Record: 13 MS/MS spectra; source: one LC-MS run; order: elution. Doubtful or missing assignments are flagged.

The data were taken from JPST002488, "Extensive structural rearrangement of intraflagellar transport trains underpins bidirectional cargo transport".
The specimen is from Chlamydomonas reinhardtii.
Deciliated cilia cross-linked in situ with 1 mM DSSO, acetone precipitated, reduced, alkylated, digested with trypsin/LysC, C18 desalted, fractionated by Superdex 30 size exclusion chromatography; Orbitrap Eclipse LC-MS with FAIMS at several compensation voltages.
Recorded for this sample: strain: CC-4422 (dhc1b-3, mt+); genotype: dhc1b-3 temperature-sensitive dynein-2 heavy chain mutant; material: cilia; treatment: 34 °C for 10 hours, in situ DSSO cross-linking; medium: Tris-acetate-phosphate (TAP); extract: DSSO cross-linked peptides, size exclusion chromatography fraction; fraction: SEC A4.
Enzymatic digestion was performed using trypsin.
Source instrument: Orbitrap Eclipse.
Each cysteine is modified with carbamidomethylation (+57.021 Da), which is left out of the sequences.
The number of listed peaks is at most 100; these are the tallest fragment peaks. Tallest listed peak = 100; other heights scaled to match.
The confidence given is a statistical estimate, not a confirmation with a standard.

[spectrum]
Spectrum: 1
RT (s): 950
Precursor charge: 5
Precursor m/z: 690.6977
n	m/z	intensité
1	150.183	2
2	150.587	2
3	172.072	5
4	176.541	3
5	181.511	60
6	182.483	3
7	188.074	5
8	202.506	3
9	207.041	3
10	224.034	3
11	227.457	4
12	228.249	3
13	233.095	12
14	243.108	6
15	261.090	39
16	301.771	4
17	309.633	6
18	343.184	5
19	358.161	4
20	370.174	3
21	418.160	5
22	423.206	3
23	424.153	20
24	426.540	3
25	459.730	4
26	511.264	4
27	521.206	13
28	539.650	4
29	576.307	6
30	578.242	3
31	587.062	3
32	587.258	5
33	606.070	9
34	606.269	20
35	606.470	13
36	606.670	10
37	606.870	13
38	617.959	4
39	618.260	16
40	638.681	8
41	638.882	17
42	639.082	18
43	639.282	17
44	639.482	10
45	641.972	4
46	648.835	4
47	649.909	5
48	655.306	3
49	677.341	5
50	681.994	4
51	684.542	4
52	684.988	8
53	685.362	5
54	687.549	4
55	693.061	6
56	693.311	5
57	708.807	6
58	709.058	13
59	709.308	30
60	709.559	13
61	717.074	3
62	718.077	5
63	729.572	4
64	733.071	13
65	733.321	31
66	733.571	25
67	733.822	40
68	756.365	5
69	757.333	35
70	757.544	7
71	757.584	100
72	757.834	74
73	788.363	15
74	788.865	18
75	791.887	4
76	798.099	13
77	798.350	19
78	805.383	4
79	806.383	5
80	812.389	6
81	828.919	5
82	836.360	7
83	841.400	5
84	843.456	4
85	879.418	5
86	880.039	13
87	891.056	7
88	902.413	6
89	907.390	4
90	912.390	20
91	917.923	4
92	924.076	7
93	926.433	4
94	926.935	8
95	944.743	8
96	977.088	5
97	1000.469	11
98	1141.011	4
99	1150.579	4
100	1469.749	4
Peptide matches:
- MEYPPPPMGEDDEEEKPGDKFEGTM(ox)EHGVR: 90%
Modifications: oxidation on M25
Annotation: 261.090: b2 | 912.390: y24^3 | 424.153: b3 | 606.269: y27^5+i | 788.865: y14^2+i | 639.082: y28^5+2i | 639.282: y28^5+3i | 638.882: y28^5+i | 618.260: b5 | 788.363: y14^2 | 606.470: y27^5+2i | 880.039: y23^3 | 521.206: b4 | 233.095: a2 | 606.670: y27^5+3i | 606.070: y27^5 | 638.681: y28^5 | 944.743: y25^3 | 836.360: y22^3 | 902.413: y8 | 977.088: y26^3 | 756.365: y14-64^2

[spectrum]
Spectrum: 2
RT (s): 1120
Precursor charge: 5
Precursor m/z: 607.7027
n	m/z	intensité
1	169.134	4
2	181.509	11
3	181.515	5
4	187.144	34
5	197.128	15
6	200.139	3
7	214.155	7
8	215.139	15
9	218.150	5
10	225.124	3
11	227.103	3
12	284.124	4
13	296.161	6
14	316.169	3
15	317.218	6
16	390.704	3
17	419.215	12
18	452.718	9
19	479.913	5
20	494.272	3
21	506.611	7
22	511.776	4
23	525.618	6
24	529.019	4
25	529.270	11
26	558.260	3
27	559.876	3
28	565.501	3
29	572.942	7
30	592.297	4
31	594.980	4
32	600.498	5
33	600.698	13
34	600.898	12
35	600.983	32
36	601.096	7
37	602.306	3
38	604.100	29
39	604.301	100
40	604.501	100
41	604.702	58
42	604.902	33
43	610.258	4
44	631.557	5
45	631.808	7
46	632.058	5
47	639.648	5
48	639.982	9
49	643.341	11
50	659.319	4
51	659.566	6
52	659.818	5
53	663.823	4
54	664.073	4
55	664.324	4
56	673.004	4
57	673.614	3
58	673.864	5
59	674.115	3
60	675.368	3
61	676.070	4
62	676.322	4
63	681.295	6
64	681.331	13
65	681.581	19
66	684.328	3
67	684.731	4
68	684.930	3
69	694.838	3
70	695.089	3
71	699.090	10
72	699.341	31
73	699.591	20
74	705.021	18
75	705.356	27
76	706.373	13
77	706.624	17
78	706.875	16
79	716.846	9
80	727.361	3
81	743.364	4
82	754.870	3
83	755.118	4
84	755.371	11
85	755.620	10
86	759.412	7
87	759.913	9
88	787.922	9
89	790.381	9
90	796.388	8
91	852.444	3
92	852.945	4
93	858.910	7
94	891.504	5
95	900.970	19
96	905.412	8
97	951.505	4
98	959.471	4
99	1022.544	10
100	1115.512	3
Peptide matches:
- QLAAQHGTDPVTVHFFAVYDGHGGPDVAK: 90%
Modifications: none
Annotation: 604.501: precursor-17^5+i | 604.301: precursor-17^5 | 604.702: precursor-17^5+2i | 604.902: precursor-17^5+3i | 604.100: precursor-18^5 | 705.356: y20^3+i | 705.021: y20^3 | 419.215: y9^2 | 643.341: y7 | 790.381: y15^2 | 639.982: y18^3+i | 452.718: b9-18^2 | 716.846: y14^2 | 905.412: b9-17 | 858.910: y16^2 | 214.155: a2 | 572.942: y16^3 | 296.161: b3-17 | 317.218: y3 | 218.150: y2 | 639.648: y18^3 | 743.364: y21^3 | 494.272: b5-18 | 225.124: b2-17 | 1115.512: y11 | 316.169: b6-18^2 | 390.704: y8^2 | 200.139: y2-18 | 558.260: y11^2

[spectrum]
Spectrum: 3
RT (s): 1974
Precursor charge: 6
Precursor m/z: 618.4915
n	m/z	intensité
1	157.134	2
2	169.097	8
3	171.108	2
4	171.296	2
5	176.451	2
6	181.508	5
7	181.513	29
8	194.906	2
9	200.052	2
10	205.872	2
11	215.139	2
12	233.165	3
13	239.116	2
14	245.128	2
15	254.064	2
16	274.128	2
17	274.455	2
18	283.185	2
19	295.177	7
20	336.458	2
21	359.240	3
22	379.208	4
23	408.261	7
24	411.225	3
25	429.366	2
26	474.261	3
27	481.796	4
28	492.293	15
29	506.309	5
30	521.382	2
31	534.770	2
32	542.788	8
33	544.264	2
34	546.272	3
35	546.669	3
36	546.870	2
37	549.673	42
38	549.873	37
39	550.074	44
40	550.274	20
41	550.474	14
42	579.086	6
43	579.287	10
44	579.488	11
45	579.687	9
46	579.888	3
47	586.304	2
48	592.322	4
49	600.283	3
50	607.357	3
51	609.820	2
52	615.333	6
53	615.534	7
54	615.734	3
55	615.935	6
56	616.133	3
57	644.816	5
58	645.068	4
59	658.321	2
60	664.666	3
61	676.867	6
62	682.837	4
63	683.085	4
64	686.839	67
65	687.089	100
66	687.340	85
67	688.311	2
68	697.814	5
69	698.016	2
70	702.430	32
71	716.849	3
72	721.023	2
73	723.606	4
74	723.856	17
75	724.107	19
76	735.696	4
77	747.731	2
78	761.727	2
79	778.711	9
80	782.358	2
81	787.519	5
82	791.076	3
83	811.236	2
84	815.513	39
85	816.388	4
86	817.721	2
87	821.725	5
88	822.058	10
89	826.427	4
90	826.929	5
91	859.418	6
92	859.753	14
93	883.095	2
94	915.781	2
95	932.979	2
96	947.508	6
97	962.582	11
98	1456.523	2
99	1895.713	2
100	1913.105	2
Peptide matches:
- HQLLPILFPALEENTNSHWNPAVHGLTCNVRK: 99%
Modifications: only the fixed ones
Annotation: 815.513: b7 | 702.430: b6 | 492.293: b4 | 859.753: y22^3+i | 962.582: b8 | 822.058: y21^3+i | 778.711: y20^3 | 542.788: y9^2 | 295.177: b5^2 | 408.261: b7^2 | 859.418: y22^3 | 947.508: y8 | 826.929: y14^2+i | 821.725: y21^3 | 787.519: a7 | 735.696: y19^3 | 592.322: y10^2 | 826.427: y14^2 | 379.208: b3 | 481.796: b8^2 | 474.261: y8^2 | 883.095: y23^3

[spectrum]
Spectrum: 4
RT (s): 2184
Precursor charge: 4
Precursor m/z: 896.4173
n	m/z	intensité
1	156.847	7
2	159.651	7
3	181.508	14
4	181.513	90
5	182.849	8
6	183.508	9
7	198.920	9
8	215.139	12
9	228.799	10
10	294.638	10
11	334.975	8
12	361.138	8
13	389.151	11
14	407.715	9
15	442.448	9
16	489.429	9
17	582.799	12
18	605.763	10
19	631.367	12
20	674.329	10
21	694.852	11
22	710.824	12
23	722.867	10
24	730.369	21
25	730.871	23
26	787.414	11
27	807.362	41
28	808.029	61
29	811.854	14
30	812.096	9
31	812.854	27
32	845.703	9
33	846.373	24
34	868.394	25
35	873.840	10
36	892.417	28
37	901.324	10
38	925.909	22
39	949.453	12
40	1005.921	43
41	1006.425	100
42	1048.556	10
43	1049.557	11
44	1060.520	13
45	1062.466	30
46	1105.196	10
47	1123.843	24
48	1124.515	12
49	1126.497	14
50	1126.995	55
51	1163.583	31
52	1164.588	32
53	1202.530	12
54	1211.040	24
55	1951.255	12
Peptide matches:
- ITLGWHSGPVDPAGALCDLSDRPNTCSAADWSR: 90%
Modifications: only the fixed ones
Annotation: 1006.425: y17^2+i | 1005.921: y17^2 | 807.362: y22^3 | 1164.588: b11+i | 1163.583: b11 | 1062.466: y18^2 | 868.394: y15^2 | 730.871: b15^2+i | 925.909: y16^2 | 730.369: b15^2 | 1126.497: y20^2 | 811.854: y14^2 | 710.824: y12^2 | 215.139: b2 | 694.852: b14^2 | 1049.557: b10+i | 389.151: int. LCD | 1048.556: b10 | 845.703: y23^3

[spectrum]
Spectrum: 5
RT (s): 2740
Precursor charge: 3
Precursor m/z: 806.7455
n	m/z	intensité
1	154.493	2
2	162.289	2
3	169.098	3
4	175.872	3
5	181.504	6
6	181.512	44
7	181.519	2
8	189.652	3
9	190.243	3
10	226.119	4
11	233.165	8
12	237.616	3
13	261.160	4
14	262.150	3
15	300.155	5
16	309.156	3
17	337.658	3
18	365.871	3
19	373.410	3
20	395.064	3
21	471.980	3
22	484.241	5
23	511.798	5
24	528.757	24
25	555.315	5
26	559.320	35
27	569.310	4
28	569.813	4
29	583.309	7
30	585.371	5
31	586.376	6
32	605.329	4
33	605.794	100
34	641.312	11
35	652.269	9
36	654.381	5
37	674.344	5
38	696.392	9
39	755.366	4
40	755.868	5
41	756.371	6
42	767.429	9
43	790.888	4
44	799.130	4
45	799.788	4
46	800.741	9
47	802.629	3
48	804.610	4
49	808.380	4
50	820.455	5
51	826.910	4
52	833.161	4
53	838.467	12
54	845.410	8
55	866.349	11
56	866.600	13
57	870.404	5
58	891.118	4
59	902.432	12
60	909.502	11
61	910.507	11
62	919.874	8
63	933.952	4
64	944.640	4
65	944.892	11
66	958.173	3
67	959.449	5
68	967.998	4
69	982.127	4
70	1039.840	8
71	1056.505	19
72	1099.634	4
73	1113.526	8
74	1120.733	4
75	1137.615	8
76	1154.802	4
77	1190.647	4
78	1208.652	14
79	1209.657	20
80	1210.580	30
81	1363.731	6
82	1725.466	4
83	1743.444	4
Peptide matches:
- SPEGLVLAAALDAPGPGGGGGDPSLSR: 99%
Modifications: none
Annotation: 605.794: y14^2 | 559.320: y5 | 1210.580: y14 | 528.757: y12^2 | 1209.657: b13+i | 1056.505: y12 | 1208.652: b13 | 902.432: y10 | 838.467: b9 | 910.507: b10+i | 909.502: b10 | 641.312: y15^2 | 767.429: b8 | 800.741: precursor-18^3 | 696.392: b7 | 845.410: y9 | 1113.526: y13 | 1137.615: b12 | 583.309: b6 | 756.371: y17^2+2i | 555.315: a6 | 674.344: y6 | 820.455: b9-18 | 959.449: y11 | 484.241: b5 | 755.868: y17^2+i | 300.155: int. EGL | 1190.647: b13-18 | 755.366: y17^2 | 226.119: int. APG | 967.998: y22^2 | 790.888: y18^2 | 309.156: int. PGPG | 262.150: y2 | 169.098: int. AP

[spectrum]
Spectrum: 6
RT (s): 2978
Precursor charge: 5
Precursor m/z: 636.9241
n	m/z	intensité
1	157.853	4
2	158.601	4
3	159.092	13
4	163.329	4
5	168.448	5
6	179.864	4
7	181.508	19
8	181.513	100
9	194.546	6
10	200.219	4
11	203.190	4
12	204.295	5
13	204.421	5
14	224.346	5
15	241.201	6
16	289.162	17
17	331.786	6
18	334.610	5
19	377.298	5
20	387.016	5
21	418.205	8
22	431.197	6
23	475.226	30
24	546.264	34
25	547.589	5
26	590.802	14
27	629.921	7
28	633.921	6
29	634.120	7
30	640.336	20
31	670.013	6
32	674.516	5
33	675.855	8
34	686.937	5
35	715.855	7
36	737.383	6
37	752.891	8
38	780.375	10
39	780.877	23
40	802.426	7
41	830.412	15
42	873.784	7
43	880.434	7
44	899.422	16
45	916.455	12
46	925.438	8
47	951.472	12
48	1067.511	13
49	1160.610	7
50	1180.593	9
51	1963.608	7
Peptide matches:
- AALAERGDDPALVAATVEQLKAEWEAGEGGR: 90%
Modifications: none
Annotation: 546.264: y6 | 475.226: y5 | 640.336: b13^2 | 289.162: y3 | 899.422: b9 | 590.802: b12^2 | 159.092: Imm-W | 1067.511: b11 | 951.472: y18^2 | 780.375: y14^2 | 1180.593: b12 | 418.205: y4 | 752.891: b16-18^2 | 675.855: b14^2 | 1160.610: b23^2 | 802.426: b17-18^2 | 880.434: y16^2 | 715.855: y13^2 | 431.197: y8^2

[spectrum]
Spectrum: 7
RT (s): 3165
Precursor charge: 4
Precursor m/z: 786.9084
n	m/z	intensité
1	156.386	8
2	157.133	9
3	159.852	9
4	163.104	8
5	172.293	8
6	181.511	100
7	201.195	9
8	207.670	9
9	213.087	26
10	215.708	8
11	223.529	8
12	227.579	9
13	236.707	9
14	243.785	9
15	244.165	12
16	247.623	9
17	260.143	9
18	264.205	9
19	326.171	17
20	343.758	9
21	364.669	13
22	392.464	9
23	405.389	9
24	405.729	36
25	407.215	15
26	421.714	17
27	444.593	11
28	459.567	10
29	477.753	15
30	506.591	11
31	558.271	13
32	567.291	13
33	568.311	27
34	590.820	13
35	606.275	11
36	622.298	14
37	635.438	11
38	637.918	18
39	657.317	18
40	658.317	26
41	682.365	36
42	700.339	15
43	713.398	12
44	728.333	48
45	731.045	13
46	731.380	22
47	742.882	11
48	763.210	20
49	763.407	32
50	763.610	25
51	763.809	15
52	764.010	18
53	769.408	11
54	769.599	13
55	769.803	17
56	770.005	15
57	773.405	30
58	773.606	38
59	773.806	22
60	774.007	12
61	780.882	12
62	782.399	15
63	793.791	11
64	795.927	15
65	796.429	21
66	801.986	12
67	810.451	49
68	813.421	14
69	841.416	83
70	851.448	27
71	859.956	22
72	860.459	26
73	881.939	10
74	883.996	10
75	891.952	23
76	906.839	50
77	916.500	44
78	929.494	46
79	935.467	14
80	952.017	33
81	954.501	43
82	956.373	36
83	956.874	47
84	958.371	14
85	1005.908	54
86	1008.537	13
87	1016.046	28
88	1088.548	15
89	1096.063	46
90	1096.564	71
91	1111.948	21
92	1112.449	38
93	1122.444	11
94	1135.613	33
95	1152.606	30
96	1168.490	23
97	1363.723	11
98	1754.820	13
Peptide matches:
- ADREANAIICQALQNISPHIPIISEENK: 90%
Modifications: only the fixed ones
Annotation: 841.416: b8 | 1096.564: y19^2+i | 728.333: b7 | 1096.063: y19^2 | 929.494: y8 | 916.500: y16^2 | 954.501: b9 | 682.365: y12^2 | 952.017: y17^2 | 1152.606: y20^2 | 1016.046: y18^2 | 851.448: y15-17^2 | 860.459: y15^2+i | 731.380: y19^3+i | 859.956: y15^2 | 796.429: y14^2+i | 657.317: b12^2 | 795.927: y14^2 | 477.753: b9^2 | 700.339: a7 | 782.399: precursor-18^4 | 813.421: a8 | 731.045: y19^3 | 364.669: b7^2 | 1363.723: y12 | 606.275: y5

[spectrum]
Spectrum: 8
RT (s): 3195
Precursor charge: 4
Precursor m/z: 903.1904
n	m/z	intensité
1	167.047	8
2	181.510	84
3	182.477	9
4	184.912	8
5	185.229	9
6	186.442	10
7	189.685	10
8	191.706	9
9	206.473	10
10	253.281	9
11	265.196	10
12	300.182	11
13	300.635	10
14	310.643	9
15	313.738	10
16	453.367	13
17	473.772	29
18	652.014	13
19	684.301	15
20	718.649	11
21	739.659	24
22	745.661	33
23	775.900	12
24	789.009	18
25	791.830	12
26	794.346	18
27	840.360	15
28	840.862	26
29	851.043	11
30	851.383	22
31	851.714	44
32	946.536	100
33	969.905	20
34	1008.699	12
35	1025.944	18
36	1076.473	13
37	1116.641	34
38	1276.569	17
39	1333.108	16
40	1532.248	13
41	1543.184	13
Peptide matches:
- VGM(ox)YHDYYHTEPVAPCLTTELGLPAVDYLIR: 60%
Annotation: 946.536: y8 | 851.714: b22^3+2i | 1116.641: y10 | 473.772: y8^2 | 840.862: b14^2+i | 851.383: b22^3+i | 794.346: b20^3 | 840.360: b14^2 | 851.043: b22^3

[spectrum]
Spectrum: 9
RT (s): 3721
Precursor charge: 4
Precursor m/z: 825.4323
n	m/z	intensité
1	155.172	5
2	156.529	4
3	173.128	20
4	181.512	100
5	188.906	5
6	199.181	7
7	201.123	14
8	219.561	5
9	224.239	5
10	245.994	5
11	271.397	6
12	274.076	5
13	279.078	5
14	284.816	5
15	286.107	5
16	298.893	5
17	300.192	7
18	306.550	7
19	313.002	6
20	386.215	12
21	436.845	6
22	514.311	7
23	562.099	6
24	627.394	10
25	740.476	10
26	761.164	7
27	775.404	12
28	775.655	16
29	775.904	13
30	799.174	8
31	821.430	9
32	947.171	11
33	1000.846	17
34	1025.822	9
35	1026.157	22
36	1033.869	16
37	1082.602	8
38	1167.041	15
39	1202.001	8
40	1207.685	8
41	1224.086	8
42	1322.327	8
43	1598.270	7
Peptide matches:
- TVVCTIHQPNREIMDFFDELLLLKPGGR: 90%
Modifications: only the fixed ones
Annotation: 173.128: a2 | 775.655: y26^4+i | 1167.041: b19^2 | 201.123: b2 | 775.904: y26^4+2i | 386.215: y4 | 775.404: y26^4 | 947.171: y24^3 | 740.476: y7 | 627.394: y6 | 514.311: y5 | 300.192: b3

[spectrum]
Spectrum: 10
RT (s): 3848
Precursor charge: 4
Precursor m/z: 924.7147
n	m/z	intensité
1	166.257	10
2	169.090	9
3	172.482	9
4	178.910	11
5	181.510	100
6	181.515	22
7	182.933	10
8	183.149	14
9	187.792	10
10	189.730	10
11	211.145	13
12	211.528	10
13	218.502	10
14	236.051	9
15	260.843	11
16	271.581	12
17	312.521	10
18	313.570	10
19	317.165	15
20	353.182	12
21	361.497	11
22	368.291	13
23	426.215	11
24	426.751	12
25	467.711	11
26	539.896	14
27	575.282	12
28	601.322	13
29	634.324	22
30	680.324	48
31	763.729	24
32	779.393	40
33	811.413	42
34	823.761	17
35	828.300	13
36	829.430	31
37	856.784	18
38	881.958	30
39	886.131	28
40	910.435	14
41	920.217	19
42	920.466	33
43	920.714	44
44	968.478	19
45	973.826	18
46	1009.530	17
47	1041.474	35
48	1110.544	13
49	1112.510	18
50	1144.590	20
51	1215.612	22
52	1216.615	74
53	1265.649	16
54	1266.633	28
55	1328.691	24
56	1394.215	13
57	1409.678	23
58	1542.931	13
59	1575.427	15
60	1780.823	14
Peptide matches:
- EQLFKDKYDVPLVADIHFQPTVAMMVADAFEK: 90%
Modifications: none
Annotation: 680.324: y6 | 920.714: precursor-17^4+i | 779.393: y7 | 1041.474: y9 | 920.466: precursor-17^4 | 1266.633: b10 | 1409.678: y13 | 1215.612: y22^2 | 920.217: precursor-18^4 | 1112.510: y10 | 910.435: y8 | 1110.544: y20^2 | 575.282: b9-18^2 | 353.182: b3-18

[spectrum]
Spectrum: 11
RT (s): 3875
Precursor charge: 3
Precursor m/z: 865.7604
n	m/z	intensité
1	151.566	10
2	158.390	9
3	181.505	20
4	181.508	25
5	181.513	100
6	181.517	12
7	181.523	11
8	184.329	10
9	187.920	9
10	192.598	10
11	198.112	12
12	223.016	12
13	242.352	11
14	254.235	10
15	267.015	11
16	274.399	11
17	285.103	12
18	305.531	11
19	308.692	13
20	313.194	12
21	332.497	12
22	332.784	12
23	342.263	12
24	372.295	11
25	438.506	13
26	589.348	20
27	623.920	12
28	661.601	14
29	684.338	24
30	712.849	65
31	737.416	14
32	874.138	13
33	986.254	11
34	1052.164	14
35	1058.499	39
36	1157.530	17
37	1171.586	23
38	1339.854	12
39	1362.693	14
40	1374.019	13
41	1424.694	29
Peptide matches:
- EKESEIDNLIGPIEEM(ox)YGLLMR: 60%
Annotation: 712.849: y12^2 | 1058.499: b9 | 1424.694: y12 | 684.338: y11^2 | 1171.586: b10 | 589.348: y5 | 1157.530: y9

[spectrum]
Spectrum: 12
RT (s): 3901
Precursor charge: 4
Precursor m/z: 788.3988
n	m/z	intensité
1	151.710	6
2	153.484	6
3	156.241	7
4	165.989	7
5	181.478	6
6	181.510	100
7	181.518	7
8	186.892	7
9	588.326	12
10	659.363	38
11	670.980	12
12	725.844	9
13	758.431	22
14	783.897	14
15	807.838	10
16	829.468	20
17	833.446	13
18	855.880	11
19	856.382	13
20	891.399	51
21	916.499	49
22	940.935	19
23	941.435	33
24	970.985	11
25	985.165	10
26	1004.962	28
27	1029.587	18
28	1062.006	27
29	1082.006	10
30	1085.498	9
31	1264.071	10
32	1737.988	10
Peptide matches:
- AQSGVHFSEEHLQEMAVQLLSAVAYLHR: 90%
Modifications: none
Annotation: 891.399: b16^2 | 916.499: y8 | 659.363: y5 | 941.435: b17^2+i | 1004.962: b18^2 | 758.431: y6 | 829.468: y7 | 940.935: b17^2 | 1029.587: y9 | 783.897: precursor-18^4 | 856.382: b15^2+i | 588.326: y4 | 855.880: b15^2 | 725.844: b13^2

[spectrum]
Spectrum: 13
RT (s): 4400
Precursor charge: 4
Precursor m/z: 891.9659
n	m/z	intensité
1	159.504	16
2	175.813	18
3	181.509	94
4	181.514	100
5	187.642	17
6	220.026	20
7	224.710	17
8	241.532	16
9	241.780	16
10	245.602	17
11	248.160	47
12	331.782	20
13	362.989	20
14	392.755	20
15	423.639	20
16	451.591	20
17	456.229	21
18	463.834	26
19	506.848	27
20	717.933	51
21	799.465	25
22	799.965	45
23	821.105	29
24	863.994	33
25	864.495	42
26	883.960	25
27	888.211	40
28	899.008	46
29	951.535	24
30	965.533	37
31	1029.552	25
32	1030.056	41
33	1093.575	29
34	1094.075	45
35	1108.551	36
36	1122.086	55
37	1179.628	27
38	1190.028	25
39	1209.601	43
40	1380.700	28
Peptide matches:
- LRVPNPDRIFILYQAMEEGLTNDELFELTK: 90%
Modifications: none
Annotation: 1122.086: b19^2 | 717.933: b12^2 | 248.160: y2 | 899.008: b15^2 | 799.965: b13^2+i | 1094.075: b18^2+i | 1209.601: y10 | 1108.551: y9 | 1093.575: b18^2 | 799.465: b13^2